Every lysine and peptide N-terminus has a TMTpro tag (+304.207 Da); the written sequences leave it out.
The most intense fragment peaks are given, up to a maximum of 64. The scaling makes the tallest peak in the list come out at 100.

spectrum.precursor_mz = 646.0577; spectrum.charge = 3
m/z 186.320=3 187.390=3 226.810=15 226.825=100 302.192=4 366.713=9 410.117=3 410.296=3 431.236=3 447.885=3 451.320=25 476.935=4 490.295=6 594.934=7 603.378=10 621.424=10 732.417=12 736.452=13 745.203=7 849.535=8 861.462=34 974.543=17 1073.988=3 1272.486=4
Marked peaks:
* 451.320 = y1
* 621.424 = y3
* 736.452 = y4
* 849.535 = y5
* 490.295 = b2
* 603.378 = b3
* 732.417 = b4
* 861.462 = b5
* 974.543 = b6
Peptide call: NALQ[Deamidated]ELIIDGIK
Estimated confidence: 99%
Close rivals: none in contention
Elemental formula: C75[13C]14H152N16[15N]4O26
Precursor error: -1.3 ppm
Precursor neutral mass: 1935.151 Da

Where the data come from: For digestion, trypsin was used. Mass spectrometer used: Orbitrap Fusion Lumos.